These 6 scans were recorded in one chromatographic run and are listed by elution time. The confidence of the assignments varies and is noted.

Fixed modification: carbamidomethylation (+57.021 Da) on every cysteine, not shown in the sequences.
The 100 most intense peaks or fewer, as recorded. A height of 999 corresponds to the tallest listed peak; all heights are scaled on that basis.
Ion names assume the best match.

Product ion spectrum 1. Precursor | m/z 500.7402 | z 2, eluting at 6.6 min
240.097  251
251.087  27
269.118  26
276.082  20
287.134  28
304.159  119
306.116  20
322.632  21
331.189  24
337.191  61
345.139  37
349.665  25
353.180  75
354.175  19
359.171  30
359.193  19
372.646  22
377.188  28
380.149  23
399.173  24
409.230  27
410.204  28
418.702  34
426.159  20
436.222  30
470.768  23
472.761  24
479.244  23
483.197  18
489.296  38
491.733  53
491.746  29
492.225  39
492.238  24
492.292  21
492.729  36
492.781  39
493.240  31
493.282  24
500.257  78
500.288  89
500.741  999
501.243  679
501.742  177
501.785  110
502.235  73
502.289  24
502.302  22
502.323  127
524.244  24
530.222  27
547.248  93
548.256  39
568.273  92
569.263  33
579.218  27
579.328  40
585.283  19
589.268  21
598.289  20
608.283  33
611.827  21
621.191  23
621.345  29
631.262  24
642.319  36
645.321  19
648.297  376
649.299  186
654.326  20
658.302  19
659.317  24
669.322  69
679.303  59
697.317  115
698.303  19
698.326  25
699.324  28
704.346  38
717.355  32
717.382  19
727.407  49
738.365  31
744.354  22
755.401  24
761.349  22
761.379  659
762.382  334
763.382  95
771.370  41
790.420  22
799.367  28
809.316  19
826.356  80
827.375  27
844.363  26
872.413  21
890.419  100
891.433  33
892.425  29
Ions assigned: 304.159 = y2 | 547.248 = y4 | 648.297 = y5 | 761.379 = y6 | 872.413 = y7 | 240.097 = b2 | 353.180 = b3 | 568.273 = b5 | 697.317 = b6 | 826.356 = b7 | 287.134 = y2-17 | 530.222 = y4-17 | 631.262 = y5-17 | 744.354 = y6-17 | 436.222 = b4-18 | 679.303 = b6-18 | 669.322 = a6 | 491.733 = parent-18^2 | 492.225 = parent-17^2 | 500.741 = parent^2 | 345.139 = internal TNE | 492.238 = parent-18^2 13C | 492.729 = parent-17^2 13C | 501.243 = parent^2 13C | 501.742 = parent^2 13C2 | 548.256 = y4 13C | 649.299 = y5 13C | 698.326 = b6 13C | 762.382 = y6 13C | 763.382 = y6 13C2
Peptide: QE(-h2o)LTNEER
Certainty: 55%
Next best: -
Neutral mass: 999.466 Da

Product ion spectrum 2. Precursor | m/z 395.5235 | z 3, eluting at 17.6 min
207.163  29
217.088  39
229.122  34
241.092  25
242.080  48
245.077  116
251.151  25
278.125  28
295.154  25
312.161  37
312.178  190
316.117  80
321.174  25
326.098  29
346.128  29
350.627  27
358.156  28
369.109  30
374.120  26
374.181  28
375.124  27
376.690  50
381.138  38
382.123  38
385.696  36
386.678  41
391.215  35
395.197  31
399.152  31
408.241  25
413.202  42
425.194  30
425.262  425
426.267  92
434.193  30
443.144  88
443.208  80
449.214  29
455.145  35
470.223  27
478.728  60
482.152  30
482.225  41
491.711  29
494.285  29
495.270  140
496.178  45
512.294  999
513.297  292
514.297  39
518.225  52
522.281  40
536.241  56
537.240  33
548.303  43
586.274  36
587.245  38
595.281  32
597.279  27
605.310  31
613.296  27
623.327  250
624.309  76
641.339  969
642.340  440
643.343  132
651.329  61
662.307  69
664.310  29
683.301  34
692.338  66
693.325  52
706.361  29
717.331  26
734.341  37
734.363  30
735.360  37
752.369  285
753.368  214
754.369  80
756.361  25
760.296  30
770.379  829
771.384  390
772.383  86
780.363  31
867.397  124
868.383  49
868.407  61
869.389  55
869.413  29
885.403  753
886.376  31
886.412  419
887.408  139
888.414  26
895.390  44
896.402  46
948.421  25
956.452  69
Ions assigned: none
Peptide: no peptide assigned
Neutral mass: 1183.549 Da

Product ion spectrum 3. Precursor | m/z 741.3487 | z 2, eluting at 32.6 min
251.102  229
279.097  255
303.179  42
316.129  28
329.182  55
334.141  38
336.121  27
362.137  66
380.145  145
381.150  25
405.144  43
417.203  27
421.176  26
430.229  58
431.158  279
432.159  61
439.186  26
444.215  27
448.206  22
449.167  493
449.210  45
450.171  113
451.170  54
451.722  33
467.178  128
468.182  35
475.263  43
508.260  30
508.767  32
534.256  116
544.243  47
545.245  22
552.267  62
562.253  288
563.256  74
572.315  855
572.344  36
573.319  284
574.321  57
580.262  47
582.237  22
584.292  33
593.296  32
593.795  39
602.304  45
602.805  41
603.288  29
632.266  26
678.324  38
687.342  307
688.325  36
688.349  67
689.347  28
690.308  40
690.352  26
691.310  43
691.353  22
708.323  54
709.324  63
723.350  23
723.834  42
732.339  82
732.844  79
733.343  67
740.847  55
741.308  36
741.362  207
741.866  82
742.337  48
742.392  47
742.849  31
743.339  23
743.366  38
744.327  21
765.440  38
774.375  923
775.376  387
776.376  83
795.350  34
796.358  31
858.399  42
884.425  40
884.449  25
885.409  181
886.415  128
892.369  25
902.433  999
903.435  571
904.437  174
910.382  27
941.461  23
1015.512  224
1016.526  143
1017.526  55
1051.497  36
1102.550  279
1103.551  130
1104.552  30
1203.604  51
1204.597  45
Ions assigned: none
Peptide: none found
Neutral mass: 1480.683 Da

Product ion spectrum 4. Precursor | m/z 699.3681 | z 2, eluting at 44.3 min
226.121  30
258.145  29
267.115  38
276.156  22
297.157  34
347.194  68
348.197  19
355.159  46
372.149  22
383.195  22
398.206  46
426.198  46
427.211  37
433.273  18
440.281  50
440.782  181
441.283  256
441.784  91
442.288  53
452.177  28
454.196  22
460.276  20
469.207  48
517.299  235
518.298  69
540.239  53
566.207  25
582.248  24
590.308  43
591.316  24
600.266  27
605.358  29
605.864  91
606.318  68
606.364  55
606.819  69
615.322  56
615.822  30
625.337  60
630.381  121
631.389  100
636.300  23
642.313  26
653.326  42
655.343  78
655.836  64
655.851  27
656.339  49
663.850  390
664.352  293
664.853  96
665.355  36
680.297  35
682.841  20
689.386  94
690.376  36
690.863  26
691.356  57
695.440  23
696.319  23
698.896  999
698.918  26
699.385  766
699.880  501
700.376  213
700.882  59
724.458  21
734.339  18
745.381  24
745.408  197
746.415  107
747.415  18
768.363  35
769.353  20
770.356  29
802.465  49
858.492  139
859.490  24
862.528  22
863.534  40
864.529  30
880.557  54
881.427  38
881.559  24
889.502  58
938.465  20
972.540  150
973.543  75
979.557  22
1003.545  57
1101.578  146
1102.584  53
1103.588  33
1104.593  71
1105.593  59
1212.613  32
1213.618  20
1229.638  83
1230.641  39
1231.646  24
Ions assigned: none
Peptide: not identified
Neutral mass: 1396.722 Da

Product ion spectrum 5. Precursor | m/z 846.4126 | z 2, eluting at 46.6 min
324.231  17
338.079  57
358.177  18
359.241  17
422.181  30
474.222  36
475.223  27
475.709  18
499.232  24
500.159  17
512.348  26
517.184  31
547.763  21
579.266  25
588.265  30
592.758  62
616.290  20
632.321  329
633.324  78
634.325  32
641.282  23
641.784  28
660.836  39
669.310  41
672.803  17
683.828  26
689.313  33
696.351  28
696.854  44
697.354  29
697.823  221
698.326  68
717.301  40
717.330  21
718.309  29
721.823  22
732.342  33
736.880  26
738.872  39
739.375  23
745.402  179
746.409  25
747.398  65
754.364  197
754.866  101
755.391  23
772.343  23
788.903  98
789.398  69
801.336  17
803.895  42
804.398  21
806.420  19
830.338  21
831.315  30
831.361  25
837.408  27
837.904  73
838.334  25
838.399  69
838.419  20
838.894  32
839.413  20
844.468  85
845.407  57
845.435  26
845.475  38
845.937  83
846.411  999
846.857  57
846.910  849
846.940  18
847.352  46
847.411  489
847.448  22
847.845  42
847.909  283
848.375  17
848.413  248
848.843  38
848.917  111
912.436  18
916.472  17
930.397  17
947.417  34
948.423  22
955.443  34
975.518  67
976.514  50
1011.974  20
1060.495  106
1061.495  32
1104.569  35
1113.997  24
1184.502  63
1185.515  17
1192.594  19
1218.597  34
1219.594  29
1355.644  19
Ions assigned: none
Peptide: unidentified
Neutral mass: 1690.811 Da

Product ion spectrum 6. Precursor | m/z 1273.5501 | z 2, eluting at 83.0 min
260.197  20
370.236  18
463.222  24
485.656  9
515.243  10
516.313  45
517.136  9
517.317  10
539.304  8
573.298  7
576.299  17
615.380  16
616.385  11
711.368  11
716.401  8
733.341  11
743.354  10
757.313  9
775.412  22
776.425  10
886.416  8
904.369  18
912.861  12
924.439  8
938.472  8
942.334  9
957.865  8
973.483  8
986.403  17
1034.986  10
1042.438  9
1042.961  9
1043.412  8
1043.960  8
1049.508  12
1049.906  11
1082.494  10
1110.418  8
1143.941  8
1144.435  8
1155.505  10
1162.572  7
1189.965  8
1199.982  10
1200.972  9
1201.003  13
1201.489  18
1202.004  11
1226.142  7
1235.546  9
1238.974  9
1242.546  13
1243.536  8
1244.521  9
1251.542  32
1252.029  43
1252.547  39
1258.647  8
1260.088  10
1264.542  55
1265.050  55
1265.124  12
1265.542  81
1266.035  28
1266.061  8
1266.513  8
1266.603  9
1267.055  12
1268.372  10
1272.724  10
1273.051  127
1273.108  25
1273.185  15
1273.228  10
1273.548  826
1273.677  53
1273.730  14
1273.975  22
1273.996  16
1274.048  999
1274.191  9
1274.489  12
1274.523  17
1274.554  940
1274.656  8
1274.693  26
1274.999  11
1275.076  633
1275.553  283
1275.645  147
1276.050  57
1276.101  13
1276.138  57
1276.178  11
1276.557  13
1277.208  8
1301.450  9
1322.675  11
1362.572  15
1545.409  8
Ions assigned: 260.197 = y2 | 516.313 = y4 | 615.380 = y5 | 775.412 = y6 | 938.472 = y7 | 904.369 = y14^2 | 1042.438 = y16^2 | 463.222 = b4 | 576.299 = b5 | 886.416 = b7 | 1049.508 = y8-18 | 1264.542 = parent-18^2 | 1273.548 = parent^2 | 517.317 = y4 13C | 616.385 = y5 13C | 1265.050 = parent-18^2 13C | 1265.542 = parent-18^2 13C2 | 1266.035 = parent-18^2 13C3
Peptide: GYEIIYM(ox)TEPIDEYCVQQLK + a calcium ion in place of two protons (+37.947 Da) (site open)
Certainty: 85%
Next best: -
Neutral mass: 2545.086 Da

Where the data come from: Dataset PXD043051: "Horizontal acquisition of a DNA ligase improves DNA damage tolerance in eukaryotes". Source organism: Adineta vaga. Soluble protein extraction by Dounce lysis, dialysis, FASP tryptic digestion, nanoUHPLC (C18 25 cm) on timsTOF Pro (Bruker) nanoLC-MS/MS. Experimental condition: material: whole animal soluble protein extract. The protease used was trypsin. Note that the instrument was timsTOF Pro.